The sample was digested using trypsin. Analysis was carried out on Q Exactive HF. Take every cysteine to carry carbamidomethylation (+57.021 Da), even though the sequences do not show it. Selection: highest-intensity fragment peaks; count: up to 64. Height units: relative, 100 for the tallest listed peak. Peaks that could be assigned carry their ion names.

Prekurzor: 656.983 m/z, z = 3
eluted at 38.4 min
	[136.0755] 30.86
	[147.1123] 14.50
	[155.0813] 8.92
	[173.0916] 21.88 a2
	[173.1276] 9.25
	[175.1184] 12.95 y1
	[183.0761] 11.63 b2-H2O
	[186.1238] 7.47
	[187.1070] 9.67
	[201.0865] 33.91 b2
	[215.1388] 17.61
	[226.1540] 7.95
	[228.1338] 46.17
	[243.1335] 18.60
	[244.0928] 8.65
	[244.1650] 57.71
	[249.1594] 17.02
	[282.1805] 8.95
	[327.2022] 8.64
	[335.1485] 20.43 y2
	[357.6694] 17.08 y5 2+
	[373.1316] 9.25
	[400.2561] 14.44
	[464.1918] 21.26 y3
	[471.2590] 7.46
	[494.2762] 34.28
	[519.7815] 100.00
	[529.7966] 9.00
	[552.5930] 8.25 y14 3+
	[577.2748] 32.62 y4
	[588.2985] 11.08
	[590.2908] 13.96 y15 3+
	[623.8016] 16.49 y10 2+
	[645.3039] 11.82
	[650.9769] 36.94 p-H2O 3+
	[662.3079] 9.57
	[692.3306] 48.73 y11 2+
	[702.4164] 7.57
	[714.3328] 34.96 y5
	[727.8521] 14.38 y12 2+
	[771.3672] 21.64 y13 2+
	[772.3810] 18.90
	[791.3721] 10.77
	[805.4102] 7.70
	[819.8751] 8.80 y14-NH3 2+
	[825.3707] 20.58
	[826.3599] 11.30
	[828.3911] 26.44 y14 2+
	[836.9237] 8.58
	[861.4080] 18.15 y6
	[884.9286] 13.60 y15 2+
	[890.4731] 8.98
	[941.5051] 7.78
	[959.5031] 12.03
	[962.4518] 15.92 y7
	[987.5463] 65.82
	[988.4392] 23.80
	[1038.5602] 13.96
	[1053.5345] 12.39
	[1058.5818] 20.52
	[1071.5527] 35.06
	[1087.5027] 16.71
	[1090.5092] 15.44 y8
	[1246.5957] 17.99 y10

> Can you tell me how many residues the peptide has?
17 residues in total.

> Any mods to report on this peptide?
Nope.

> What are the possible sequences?
EALNSAHGVQTFHIECR
Confidence: high, 99%